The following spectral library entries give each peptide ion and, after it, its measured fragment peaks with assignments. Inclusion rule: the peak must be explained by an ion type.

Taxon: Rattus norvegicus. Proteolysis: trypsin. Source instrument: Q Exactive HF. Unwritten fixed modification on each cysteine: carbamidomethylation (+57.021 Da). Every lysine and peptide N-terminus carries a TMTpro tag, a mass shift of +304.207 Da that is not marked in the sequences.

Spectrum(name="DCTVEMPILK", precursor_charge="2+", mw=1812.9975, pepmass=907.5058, masses=[183.15, 211.14, 305.21, 420.24, 451.32, 552.28, 564.40, 580.27, 653.33, 663.31, 677.49, 681.32, 752.39, 762.38, 774.54, 780.39, 881.44, 891.42, 898.50, 905.58, 909.43, 1012.48, 1016.61, 1022.46, 1034.62, 1040.47, 1133.69, 1137.52, 1222.61, 1234.74, 1250.61, 1363.69, 1394.77, 1814.00], heights=[1, 1, 6, 15, 28, 3, 21, 6, 4, 2, 3, 15, 7, 2, 62, 19, 7, 1, 4, 18, 64, 7, 2, 2, 12, 56, 5, 5, 3, 3, 16, 10, 6, 100], label=["int. PI-CO", "int. PI", "tag ion", "b1", "y1", "a2", "y2", "b2", "a3", "b3-H2O", "y3", "b3", "a4", "b4-H2O", "y4", "b4", "a5", "b5-H2O", "precursor-H2O 2+", "y5", "b5", "a6", "y6-H2O", "b6-H2O", "y6", "b6", "y7", "b7", "a8", "y8", "b8", "b9", "y9", "precursor"])
Reliability: 0.99